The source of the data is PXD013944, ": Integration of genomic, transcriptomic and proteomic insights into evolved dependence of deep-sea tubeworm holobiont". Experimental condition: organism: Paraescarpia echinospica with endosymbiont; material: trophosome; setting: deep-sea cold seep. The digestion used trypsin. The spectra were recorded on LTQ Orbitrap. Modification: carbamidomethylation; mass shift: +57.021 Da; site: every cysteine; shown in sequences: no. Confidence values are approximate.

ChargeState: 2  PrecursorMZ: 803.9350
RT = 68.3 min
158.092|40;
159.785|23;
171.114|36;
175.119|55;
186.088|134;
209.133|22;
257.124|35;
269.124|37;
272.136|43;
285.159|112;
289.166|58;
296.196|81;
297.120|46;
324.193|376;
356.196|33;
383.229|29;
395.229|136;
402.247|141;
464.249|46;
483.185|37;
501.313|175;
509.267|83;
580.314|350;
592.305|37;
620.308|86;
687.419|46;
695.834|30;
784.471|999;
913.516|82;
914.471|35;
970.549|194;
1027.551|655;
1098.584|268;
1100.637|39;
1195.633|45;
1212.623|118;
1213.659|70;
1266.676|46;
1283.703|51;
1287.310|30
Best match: [Gln->pyro-Glu]-QIVANAGGEPSVVLNR
Certainty: almost certain, 99%
Competing matches: none found
Modifications: cyclisation to pyroglutamate on the N-terminus
Formula: C69H115N21O23
Calculated monoisotopic mass: 1605.8475 Da
Precursor error: +5.0 ppm
Share of listed intensity explained: 86%
Measured neutral mass: 1605.855 Da
Order taken from the database: Q1-V3, S11-V12
Interpreted peaks:
158.092,y1-NH3
171.114,int. VA
175.119,y1
186.088,int. AN
257.124,int. ANA
272.136,y2-NH3
289.166,y2
296.196,a3
324.193,b3
356.196,int. VANA
383.229,int. PSVV
395.229,b4
402.247,y3
501.313,y4
509.267,b5
580.314,b6
620.308,b7-NH3
687.419,y6
784.471,y7
913.516,y8
970.549,y9
1027.551,y10
1098.584,y11
1212.623,y12